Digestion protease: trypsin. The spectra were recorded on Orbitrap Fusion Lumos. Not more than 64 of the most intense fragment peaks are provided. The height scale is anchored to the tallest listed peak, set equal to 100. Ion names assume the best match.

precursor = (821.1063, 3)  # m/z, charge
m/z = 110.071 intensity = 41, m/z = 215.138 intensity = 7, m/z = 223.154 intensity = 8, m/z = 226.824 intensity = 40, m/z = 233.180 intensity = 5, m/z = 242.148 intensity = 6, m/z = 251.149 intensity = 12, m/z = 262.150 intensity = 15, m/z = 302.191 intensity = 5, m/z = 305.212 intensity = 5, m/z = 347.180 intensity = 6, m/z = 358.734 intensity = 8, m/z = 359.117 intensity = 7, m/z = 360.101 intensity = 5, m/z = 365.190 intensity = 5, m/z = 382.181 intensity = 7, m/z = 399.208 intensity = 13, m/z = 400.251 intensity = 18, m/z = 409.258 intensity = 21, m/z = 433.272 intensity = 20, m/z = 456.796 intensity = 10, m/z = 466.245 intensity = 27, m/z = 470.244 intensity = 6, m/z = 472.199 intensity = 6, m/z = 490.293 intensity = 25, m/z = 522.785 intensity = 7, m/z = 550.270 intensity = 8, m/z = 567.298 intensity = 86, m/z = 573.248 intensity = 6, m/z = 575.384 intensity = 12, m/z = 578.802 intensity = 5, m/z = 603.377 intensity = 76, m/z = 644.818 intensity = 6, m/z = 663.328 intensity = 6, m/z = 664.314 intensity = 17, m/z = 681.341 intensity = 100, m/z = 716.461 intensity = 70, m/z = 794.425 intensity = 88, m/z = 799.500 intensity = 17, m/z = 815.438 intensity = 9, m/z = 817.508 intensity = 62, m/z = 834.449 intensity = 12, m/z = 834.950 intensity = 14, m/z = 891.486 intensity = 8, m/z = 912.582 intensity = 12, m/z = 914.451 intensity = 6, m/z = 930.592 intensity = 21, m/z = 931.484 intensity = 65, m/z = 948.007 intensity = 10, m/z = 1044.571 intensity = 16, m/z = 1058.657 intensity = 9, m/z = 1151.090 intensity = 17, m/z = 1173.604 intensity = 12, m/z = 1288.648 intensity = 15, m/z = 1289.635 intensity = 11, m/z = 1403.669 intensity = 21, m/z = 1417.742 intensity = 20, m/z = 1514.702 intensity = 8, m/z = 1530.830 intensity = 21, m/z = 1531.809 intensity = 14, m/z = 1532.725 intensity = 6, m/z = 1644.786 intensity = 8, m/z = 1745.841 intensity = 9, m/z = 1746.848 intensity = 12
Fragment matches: 262.150 [y2 +SR], 399.208 [y3 +H], 470.244 [y4 +A], 567.298 [y5 +P], 681.341 [y6 +N], 794.425 [y7 +I], 931.484 [y8 +H], 466.245 [y8++], 1044.571 [y9 +L], 522.785 [y9++], 1173.604 [y10 +E], 644.818 [y11++ +D], 1403.669 [y12 +D], 1745.841 [y15 +TLQ], 433.272 [b1 +[TMTpro]-Q], 490.293 [b2 +G], 603.377 [b3 +L], 716.461 [b4 +I], 817.508 [b5 +T], 930.592 [b6 +L], 1058.657 [b7 +Q], 1417.742 [b10 +DDE], 1530.830 [b11 +L], 834.449 [b12++ +H], 948.007 [b14++ +IN], 382.181 [y3-NH3], 550.270 [y5-NH3], 663.328 [y6-H2O], 664.314 [y6-NH3], 914.451 [y8-NH3], 1514.702 [y13-NH3], 799.500 [b5-H2O], 912.582 [b6-H2O], 575.384 [a3], 815.438 [p-NH3+++], 215.138 [int(IT)], 223.154 [int(LH-CO)], 242.148 [int(LQ)], 251.149 [int(LH)], 359.117 [int(QDD)], 360.101 [int(DDE)], 365.190 [int(HIN)], 472.199 [int(LQDD)], 110.071 [imm(H)], 305.212 [tag ion], 834.950 [b12++ isotope], 1746.848 [y15 isotope]
First choice: [TMTpro]-QGLITLQDDELHINPAHSR
Assignment confidence: secure
Chemical formula: C100[13C]7H174N30[15N]2O34 | Calculated monoisotopic mass: 2460.3046 Da | Bond coverage: 17 of 18 | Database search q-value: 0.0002 | Observed mass: 2460.297 Da | Order not fixed by the main ion series: S18-R19